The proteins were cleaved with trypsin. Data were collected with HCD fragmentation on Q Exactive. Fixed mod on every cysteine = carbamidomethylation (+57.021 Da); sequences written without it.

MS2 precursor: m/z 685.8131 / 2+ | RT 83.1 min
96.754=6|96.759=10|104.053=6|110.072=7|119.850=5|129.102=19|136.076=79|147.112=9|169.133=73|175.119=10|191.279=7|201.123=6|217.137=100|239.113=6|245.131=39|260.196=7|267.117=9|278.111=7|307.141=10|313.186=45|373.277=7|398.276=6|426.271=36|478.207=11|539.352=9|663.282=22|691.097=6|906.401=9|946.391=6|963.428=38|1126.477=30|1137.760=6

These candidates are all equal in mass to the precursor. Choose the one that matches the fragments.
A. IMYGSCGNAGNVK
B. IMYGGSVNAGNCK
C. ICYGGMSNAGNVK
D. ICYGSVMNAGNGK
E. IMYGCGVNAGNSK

IMYGGSVNAGNCK, option B. b and y ions matched: 5 for A, 8 for B, 1 for C, 1 for D and 5 for E.

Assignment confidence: 0.99
Ions assigned: 104.053 [immonium M], 129.102 [y(1)-H2O+], 136.076 [immonium Y], 147.112 [y(1)+], 217.137 [a(2)+], 245.131 [b(2)+], 278.111 [int. YGG], 307.141 [y(2)+], 478.207 [y(4)+], 663.282 [y(6)+], 906.401 [y(9)+], 946.391 [y(10)-NH3+], 963.428 [y(10)+], 1126.477 [y(11)+]